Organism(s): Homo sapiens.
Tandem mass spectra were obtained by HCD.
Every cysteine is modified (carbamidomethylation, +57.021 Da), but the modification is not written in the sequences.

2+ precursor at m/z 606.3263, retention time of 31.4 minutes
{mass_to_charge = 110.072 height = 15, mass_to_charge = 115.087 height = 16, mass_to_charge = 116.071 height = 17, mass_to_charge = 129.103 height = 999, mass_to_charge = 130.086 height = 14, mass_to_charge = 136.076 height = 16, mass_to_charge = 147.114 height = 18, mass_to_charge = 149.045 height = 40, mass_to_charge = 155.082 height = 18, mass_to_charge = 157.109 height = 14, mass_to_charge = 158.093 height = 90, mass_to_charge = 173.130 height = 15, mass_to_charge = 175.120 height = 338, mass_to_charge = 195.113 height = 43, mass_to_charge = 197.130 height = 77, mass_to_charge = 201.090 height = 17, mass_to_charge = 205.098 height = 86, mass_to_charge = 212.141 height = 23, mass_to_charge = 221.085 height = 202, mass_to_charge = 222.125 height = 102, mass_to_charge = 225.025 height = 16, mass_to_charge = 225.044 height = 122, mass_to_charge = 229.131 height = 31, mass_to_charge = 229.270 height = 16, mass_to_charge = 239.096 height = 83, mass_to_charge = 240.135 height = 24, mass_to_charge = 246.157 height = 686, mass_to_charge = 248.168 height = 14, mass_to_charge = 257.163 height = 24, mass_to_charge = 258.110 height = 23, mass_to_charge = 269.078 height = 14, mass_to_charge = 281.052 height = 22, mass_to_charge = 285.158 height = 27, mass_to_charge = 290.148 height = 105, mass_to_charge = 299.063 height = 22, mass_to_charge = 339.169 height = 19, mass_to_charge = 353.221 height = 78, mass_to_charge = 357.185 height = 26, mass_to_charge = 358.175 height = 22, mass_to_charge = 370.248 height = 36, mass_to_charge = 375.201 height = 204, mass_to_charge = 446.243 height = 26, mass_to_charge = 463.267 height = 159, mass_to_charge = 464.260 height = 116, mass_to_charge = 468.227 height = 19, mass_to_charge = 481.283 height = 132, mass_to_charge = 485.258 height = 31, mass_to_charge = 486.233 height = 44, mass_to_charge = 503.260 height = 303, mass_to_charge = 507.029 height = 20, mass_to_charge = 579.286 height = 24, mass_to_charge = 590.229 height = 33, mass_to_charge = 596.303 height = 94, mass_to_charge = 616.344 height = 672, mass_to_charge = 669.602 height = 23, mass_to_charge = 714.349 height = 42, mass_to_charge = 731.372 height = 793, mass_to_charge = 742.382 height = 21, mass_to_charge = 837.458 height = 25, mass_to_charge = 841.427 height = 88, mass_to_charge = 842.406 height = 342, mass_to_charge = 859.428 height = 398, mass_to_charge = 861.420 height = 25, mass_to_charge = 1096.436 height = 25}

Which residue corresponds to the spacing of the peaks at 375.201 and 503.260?
The peaks are 128.059 apart, matching glutamine (Q) with residue mass 128.059.

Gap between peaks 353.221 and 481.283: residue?
That is a gap of 128.062, so it matches glutamine (Q) (residue mass 128.059).

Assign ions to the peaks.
{"175.120": "y(1)", "246.157": "y(2)", "375.201": "y(3)", "503.260": "y(4)", "616.344": "y(5)", "731.372": "y(6)", "859.428": "y(7)", "353.221": "b(3)", "481.283": "b(4)", "596.303": "b(5)", "837.458": "b(7)", "157.109": "y(1)-H2O", "158.093": "y(1)-NH3", "229.131": "y(2)-NH3", "357.185": "y(3)-H2O", "358.175": "y(3)-NH3", "486.233": "y(4)-NH3", "714.349": "y(6)-NH3", "841.427": "y(7)-H2O", "842.406": "y(7)-NH3", "485.258": "y(8)-H2O++", "463.267": "b(4)-H2O", "579.286": "b(5)-NH3", "290.148": "b(5)-NH3++", "197.130": "a(2)", "257.163": "int(KQ)", "258.110": "int(QE)", "370.248": "int(LKQ)"}

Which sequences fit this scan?
(-17.03)-QLKQDLQEAR (very strong)

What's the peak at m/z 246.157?
mz=246.157; ion=y(2); description=the last 2 residues (AR), charge 1+